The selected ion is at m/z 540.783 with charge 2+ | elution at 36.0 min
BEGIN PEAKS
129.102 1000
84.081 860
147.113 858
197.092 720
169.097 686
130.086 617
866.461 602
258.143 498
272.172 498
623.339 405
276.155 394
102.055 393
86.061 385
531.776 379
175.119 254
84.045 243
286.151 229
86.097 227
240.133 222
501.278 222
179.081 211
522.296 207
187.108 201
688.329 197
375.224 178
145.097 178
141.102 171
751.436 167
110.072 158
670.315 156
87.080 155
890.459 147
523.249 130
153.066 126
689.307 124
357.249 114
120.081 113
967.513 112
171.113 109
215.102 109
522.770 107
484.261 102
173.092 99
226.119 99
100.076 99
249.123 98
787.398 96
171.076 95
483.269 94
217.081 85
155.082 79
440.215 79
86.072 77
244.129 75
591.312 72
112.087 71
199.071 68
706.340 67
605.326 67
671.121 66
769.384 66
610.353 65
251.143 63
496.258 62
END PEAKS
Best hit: [+42.0106]-ATDKTFVEK (prob. 90%)
Formula: C48H77N11O17
Monoisotopic mass: 1079.5499 Da
Explained intensity: 65%
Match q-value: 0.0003
From protein: Myosin-10 (Myh10, Q61879)
Order taken from the database: none
Assigned peaks:
- 147.11: y1
- 276.16: y2
- 375.22: y3
- 522.30: y4
- 623.34: y5
- 751.44: y6
- 866.46: y7
- 967.51: y8
- 484.26: y8^2
- 215.10: b2
- 706.34: b6
- 129.10: y1-H2O
- 130.09: y1-NH3
- 258.14: y2-H2O
- 605.33: y5-H2O
- 197.09: b2-H2O
- 440.22: b4-H2O
- 688.33: b6-H2O
- 689.31: b6-NH3
- 787.40: b7-H2O
- 86.06: a1
- 187.11: a2
- 531.78: precursor-H2O^2
- 199.07: internal-TD-H2O
- 217.08: internal-TD
- 244.13: internal-DK
- 249.12: internal-TF
- 84.05: immonium E-H2O
- 84.08: immonium K-NH3
- 102.06: immonium E
- 120.08: immonium F

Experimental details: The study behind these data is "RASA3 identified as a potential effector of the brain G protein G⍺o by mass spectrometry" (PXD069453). Sample: Mus musculus. Experimental condition: material: whole brain lysate immunoprecipitate; treatment: anti-Gαo IP, GDP; dose: 100 µM nucleotide; extract: gel plug in-gel tryptic digest. Proteins were cut into peptides with trypsin. Instrument = Q Exactive Plus; fragmentation = HCD.